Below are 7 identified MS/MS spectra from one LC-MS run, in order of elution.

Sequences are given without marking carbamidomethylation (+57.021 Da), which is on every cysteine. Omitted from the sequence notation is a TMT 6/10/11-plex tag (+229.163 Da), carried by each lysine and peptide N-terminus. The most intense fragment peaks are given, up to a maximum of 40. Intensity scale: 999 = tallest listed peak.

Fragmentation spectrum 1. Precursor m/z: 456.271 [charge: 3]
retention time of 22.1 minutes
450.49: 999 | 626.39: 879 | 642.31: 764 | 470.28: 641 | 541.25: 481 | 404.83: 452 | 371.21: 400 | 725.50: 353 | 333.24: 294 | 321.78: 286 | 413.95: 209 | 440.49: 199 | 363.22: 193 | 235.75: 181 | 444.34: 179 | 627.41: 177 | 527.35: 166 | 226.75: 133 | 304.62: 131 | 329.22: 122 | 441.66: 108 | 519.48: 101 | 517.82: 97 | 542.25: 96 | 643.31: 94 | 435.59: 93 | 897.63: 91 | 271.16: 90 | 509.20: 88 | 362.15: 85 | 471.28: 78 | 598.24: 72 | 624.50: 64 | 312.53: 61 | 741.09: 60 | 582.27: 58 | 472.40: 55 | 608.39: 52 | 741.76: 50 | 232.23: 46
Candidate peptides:
- VPTVVTAHTGR [0.99]
Explained peaks:
232.23  y2
235.75  y4²⁺
271.16  y5²⁺
321.78  y6²⁺
329.22  b1
333.24  y3
362.15  y7-H2O²⁺
363.22  b5²⁺
371.21  y7²⁺
404.83  b6-H2O²⁺
413.95  b6²⁺
440.49  b7-H2O²⁺
450.49  precursor-H2O³⁺
470.28  y4
517.82  b8²⁺
527.35  b3
541.25  y5
542.25  y5+i
608.39  b4-H2O
626.39  b4
627.41  b4+i
642.31  y6
643.31  y6+i
725.50  b5
897.63  b7

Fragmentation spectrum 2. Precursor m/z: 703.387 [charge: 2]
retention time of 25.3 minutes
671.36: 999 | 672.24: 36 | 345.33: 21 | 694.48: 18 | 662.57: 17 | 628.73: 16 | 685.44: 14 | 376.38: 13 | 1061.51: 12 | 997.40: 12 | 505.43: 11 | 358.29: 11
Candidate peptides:
- QM(+15.99)SLGAVEAVR [0.85]
Explained peaks:
345.33  y3
358.29  b1

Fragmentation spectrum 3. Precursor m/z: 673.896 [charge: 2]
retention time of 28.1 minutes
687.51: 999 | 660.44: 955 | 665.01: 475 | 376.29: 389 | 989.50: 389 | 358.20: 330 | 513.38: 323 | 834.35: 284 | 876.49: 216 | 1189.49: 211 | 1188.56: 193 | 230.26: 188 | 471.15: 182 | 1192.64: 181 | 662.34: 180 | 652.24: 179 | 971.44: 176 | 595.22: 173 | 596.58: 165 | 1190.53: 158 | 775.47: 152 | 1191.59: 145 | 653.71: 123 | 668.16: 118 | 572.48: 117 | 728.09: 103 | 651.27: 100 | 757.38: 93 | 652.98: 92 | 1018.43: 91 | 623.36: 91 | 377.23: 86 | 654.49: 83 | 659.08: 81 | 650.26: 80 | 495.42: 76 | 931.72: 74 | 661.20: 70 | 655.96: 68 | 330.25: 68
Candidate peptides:
- QLTDFHK [0.99]
Explained peaks:
330.25  a1
358.20  b1
376.29  y1
377.23  y1+i
471.15  b2
513.38  y2
572.48  b3
660.44  y3
665.01  precursor-H2O²⁺
687.51  b4
757.38  y4-H2O
775.47  y4
834.35  b5
876.49  y5
971.44  b6
989.50  y6

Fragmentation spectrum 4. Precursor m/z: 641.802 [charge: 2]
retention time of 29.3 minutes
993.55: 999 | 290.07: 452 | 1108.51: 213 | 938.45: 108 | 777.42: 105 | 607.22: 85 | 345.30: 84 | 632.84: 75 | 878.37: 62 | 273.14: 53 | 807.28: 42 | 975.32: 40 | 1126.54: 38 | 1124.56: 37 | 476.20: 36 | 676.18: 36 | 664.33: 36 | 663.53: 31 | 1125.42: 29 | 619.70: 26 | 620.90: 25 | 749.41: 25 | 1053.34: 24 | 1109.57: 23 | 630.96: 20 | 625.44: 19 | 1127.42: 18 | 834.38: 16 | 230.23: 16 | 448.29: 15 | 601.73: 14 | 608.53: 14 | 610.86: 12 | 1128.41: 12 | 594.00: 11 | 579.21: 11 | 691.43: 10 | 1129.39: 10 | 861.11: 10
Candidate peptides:
- DMMGLTDDR [0.99]
Explained peaks:
273.14  y2-NH3
290.07  y2
345.30  b1
476.20  b2
607.22  b3
632.84  precursor-H2O²⁺
664.33  b4
676.18  y6
749.41  a5
777.42  b5
807.28  y7
878.37  b6
938.45  y8
975.32  b7-H2O
993.55  b7
1108.51  b8
1109.57  b8+i

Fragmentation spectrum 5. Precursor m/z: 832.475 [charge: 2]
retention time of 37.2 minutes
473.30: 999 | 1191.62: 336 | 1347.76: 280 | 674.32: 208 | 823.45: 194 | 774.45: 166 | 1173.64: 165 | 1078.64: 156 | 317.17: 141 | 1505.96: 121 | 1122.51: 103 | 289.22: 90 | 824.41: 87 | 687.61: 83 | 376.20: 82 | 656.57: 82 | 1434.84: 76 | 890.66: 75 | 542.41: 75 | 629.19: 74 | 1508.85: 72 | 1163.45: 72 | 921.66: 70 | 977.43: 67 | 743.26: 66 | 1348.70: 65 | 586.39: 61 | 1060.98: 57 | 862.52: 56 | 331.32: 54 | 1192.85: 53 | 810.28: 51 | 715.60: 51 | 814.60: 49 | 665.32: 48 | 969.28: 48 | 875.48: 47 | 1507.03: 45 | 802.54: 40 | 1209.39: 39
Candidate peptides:
- SPGASNFSTLPK [0.99]
Explained peaks:
289.22  a1
317.17  b1
376.20  y1
473.30  y2
542.41  b4
586.39  y3
629.19  b5
665.32  y11-H2O²⁺
674.32  y11²⁺
687.61  y4
743.26  b6
774.45  y5
823.45  precursor-H2O²⁺
862.52  a7
890.66  b7
921.66  y6
977.43  b8
1078.64  b9
1122.51  y8
1173.64  b10-H2O
1191.62  b10
1347.76  y11
1348.70  y11+i

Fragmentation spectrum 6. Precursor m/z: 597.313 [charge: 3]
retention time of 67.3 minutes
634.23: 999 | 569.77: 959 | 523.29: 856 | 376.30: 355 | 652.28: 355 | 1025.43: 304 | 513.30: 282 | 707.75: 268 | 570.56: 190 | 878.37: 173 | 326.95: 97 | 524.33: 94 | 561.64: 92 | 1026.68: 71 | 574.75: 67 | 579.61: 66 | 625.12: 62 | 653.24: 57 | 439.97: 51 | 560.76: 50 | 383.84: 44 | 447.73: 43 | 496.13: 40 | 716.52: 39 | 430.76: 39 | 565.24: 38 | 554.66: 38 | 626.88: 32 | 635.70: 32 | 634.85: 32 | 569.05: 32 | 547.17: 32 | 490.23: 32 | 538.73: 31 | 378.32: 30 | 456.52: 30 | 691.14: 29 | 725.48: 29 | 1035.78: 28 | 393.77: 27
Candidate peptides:
- SEDTTDFLEFK [0.99]
Explained peaks:
326.95  y3²⁺
376.30  y1
430.76  b6-H2O²⁺
513.30  b7²⁺
523.29  y2
524.33  y2+i
560.76  b8-H2O²⁺
569.77  b8²⁺
634.23  b9²⁺
652.28  y3
653.24  y3+i
707.75  b10²⁺
878.37  b6
1025.43  b7

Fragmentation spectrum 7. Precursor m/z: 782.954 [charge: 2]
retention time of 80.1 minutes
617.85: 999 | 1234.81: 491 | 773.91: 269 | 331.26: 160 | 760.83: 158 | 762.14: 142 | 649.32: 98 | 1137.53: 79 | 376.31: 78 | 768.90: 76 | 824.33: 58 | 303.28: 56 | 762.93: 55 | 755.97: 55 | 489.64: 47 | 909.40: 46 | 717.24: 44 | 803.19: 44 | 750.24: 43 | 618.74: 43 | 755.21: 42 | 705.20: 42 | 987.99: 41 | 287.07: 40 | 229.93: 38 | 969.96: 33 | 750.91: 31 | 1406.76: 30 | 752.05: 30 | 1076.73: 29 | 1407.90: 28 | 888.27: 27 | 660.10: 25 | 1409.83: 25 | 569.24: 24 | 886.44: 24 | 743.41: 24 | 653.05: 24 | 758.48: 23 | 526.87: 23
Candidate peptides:
- TPPMFLCIK [0.99]
Explained peaks:
303.28  a1
331.26  b1
376.31  y1
569.24  y7²⁺
617.85  y8²⁺
649.32  y3
762.14  y4
773.91  precursor-H2O²⁺
909.40  y5
1076.73  b7
1137.53  y7
1234.81  y8

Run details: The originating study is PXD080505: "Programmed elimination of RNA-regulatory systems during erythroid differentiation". Organisms in this study: Homo sapiens and Mus musculus. Sample conditions: material: sorted blood reticulocytes; method: TMT multiplexed, SPS-MS3 with FAIMS; fraction: BPRP fraction 10. Protease: trypsin. Fragmentation by CID. Fragment masses are of low resolution, good to about 0.5 m/z.